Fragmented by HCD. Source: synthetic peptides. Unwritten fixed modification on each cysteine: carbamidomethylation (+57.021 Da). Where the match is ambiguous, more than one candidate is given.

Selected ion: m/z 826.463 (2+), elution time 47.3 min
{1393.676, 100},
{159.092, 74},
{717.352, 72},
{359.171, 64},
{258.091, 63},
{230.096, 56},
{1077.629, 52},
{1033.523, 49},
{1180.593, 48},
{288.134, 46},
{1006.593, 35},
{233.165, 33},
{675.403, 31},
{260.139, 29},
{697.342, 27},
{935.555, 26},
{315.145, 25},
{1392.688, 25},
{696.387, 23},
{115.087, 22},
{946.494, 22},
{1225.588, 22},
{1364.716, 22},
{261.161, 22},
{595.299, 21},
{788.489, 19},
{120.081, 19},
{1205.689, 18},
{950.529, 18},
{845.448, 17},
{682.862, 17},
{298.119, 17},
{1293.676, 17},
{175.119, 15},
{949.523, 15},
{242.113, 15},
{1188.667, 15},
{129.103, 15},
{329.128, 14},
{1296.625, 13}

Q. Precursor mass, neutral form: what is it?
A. That works out to 1650.911 Da: (m/z − 1.00728) × 2.

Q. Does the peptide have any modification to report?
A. The answer is no.

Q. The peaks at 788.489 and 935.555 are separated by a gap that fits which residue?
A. Delta = 147.066; match: phenylalanine (F) (residue mass 147.068).

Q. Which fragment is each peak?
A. 675.40: y6 | 788.49: y7 | 935.56: y8 | 1006.59: y9 | 1077.63: y10 | 1205.69: y11 | 696.39: y12^2 | 261.16: b2 | 129.10: y1-18 | 1188.67: y11-17 | 233.17: a2 | 120.08: imm. F | 159.09: imm. W

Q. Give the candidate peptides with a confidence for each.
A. FLWQAAFIGKETLK
Probability correct: 0.99

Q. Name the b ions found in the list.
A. b2.

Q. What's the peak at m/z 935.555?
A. The signal at m/z 935.555 corresponds to y8, namely the last 8 residues (FIGKETLK), charge 1+.

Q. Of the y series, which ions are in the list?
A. y6, y7, y8, y9, y10, y11 and y12.